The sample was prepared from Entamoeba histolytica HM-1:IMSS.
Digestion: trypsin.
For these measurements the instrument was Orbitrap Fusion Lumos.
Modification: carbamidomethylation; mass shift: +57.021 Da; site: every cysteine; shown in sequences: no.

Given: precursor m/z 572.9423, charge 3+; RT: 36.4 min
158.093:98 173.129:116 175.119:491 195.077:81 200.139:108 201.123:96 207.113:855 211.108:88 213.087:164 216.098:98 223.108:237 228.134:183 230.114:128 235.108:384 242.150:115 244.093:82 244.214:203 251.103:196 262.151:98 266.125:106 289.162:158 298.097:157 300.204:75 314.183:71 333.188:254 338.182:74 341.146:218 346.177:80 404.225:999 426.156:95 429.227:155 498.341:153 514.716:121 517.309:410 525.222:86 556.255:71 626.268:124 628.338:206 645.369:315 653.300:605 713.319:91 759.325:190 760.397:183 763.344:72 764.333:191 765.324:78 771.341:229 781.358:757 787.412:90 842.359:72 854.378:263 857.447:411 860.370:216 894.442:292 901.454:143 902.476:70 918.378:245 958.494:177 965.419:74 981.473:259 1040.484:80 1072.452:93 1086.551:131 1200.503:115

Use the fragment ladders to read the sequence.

Precursor at m/z 572.9423 and 3+, hence neutral mass 1715.805 Da.

The y-ion series, read from the C-terminus, with a start of 19.018 (water plus a proton):
y1 175.119: +156.101 = R
y2 262.151: +87.032 = S
y3 333.188: +71.037 = A
y4 404.225: +71.037 = A
y5 517.309: +113.084 = L/I
y6 645.369: +128.060 = Q
y7 760.397: +115.028 = D
y8 857.447: +97.050 = P
y9 958.494: +101.047 = T
y10 1086.551: +128.057 = Q
Last y -> MH+ (whole peptide): 630.26 = residues not identified by this step

b ladder from the N-terminus, baseline proton = 1.007:
b2 235.108: +234.101 = a gap that fits A + Y, or F + S, or H + P (order open)
b(n) 759.325: +524.217 = residues not identified by this step
b(n) 860.370: +101.045 = T
b(n) 1072.452: +212.082 = a gap that fits D + P (order open)
b(n) 1200.503: +128.051 = Q

The complement of y 1086.551 lies 396.16 from b 235.108: residues not identified by this step

Sequence with mass gaps: (234.101 Da)(396.16 Da)QTPDQLAASR. I and L are not distinguished.

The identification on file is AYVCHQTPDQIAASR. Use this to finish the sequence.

234.101: AY, 234.100 by calculation
396.16: VC(+57.02)H, 396.158 by calculation
Whole peptide: calculated 1715.805 Da, measured 1715.805.

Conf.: 0.99
Peak annotations:
ion	m/z
y1-NH3	158.093
y1	175.119
a2	207.113
int PD	213.087
int DQ-CO	216.098
int QT	230.114
b2	235.108
int QI	242.150
int DQ	244.093
y2	262.151
int HQ	266.125
int CH	298.097
y6-H2O^2	314.183
y3	333.188
int PDQ	341.146
y4	404.225
int CHQ	426.156
y8^2	429.227
y5	517.309
int VCHQ	525.222
y6-NH3	628.338
y6	645.369
b6	759.325
y7	760.397
b14-NH3^2	763.344
b7-H2O	842.359
y8	857.447
b7	860.370
y9	958.494
b9	1072.452
y10	1086.551
b10	1200.503